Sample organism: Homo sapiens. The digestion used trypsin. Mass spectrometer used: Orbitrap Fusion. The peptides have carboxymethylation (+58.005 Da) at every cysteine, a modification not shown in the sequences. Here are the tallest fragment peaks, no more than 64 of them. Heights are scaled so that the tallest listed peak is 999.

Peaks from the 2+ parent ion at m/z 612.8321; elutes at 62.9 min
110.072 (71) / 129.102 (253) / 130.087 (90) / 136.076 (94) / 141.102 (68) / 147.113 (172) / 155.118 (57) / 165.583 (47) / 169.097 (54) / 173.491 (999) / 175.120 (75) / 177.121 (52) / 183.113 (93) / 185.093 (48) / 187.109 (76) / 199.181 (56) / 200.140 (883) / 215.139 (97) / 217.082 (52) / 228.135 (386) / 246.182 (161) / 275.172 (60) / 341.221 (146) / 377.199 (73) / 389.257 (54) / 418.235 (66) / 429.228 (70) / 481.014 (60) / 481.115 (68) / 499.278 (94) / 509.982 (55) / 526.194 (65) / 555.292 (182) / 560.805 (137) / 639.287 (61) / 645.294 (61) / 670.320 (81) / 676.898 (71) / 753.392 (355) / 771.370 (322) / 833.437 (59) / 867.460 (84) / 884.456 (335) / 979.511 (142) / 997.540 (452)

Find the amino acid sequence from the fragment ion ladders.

A neutral mass of 1223.650 Da follows from the precursor at m/z 612.8321 with charge 2+.

y ladder as read from the C-terminus, with water plus a proton (19.018) as the base:
y1 147.113: +128.095 = K
y2 246.182: +99.069 = V
y4 418.235: +172.053 = a mass that would fit D + G
y5 555.292: +137.057 = H
y6 670.320: +115.028 = D
y7 771.370: +101.050 = T
y8 884.456: +113.086 = L/I
y9 997.540: +113.084 = L/I
MH+ minus the last y ion: 227.12 = a mass that would fit L/I + N, or Q + V

b ions: N-terminus first, starting mass one proton (1.007):
b2 228.135: +227.128 = a mass that would fit A + R, or L/I + N, or Q + V
b3 341.221: +113.086 = L/I

What the steps support is (227.128 Da)LLTDH(172.053 Da)VK; they leave the rest open. L stands for leucine or isoleucine, which have the same mass.

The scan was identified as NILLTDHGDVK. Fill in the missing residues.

227.128: NI, 227.127 by calculation
172.053: GD, 172.048 by calculation
The whole peptide comes to 1223.651 Da, against 1223.650 measured.

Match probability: 99%
Ions assigned: 200.140 a2 | 997.540 y9 | 228.135 b2 | 884.456 y8 | 771.370 y7 | 129.102 y1-18 | 555.292 y5 | 147.113 y1 | 246.182 y2 | 341.221 b3 | 215.139 int LT | 499.278 y9^2 | 130.087 y1-17 | 670.320 y6 | 110.072 imm. H | 418.235 y4 | 217.082 int TD